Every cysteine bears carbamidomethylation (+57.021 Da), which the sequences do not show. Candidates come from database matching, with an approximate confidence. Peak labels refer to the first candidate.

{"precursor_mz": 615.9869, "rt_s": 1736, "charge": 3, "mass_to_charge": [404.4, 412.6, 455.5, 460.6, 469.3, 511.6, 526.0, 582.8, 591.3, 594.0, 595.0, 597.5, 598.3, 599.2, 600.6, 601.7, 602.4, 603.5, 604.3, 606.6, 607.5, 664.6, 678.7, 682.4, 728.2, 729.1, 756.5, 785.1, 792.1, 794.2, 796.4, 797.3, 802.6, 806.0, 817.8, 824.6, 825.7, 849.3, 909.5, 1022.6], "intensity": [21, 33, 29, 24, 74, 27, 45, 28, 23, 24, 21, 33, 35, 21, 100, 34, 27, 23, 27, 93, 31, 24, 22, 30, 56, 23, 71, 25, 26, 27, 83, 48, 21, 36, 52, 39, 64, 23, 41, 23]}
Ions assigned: 412.6 = b_8^2, 455.5 = y_8^2 or b_4, 460.6 = b_9-18^2, 469.3 = b_9^2, 526.0 = b_10^2, 582.8 = b_11^2, 664.6 = b_12^2, 682.4 = y_6, 796.4 = y_7, 797.3 = y_7 M+1, 817.8 = y_15^2, 824.6 = b_8, 909.5 = y_8, 1022.6 = y_9
Possible identities: {"PNRSANIALINYADGEK": "99%"}
Chemical formula: C79H128N24O27
Error: +0.4 ppm
Cleavages seen: 6 of 16
Source protein: Large ribosomal subunit protein uL2 (rplB, P42919)
Position in protein: 85-101
Termini: one end was not made by the enzyme

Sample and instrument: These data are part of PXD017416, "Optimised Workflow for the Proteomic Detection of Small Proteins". The sample analysed here came from Bacillus subtilis subsp. subtilis str. 168. Recorded for this sample: strain: 168 trp+; material: cells (intracellular proteins); extract: Lys-C digest; method: LTQ Orbitrap Elite, CID. The fragments were produced by CID. Fragment tolerance: 0.5 m/z.